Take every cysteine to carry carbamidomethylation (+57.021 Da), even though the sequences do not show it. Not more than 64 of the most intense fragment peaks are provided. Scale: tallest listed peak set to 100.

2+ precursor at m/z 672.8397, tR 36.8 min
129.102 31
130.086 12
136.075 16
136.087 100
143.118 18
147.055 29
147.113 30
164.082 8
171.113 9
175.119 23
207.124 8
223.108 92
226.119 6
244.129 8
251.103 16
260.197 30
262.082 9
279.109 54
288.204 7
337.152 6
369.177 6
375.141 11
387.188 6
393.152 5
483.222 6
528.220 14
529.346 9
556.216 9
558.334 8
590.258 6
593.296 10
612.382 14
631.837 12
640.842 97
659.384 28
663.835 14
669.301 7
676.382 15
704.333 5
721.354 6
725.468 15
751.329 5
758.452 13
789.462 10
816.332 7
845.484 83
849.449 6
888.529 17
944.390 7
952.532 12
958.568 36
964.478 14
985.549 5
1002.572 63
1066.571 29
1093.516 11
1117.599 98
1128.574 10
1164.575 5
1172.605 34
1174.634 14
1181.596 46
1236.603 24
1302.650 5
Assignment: (+26.02)-HDNYLM(+15.99)QLLR
Probability correct: 0.65
Neutral mass: 1343.665 Da
Interpreted peaks: 136.087 is a1 | 1117.599 is y9-CH4SO | 640.842 is precursor-CH4SO^2 | 1002.572 is y8-CH4SO | 279.109 is b2 | 1181.596 is y9 | 1066.571 is y8 | 175.119 is y1 | 888.529 is y7-CH4SO | 136.075 is Y immonium | 676.382 is y5 | 725.468 is y6-CH4SO | 528.220 is a4 | 612.382 is y5-CH4SO | 663.835 is precursor-H2O^2 | 952.532 is y7 | 375.141 is b3-H2O | 789.462 is y6 | 529.346 is y4 | 556.216 is b4 | 164.082 is b1 | 816.332 is b6 | 669.301 is b5 | 288.204 is y2 | 944.390 is b7 | 393.152 is b3 | 1164.575 is y9-NH3

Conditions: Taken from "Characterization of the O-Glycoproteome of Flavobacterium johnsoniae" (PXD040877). The sample was prepared from Flavobacterium johnsoniae UW101. Conditions of this sample: strain: UW101; extract: SDS-PAGE gel bands, trypsin digest. The peptides result from digestion with trypsin. Note that the instrument was Orbitrap Fusion Lumos.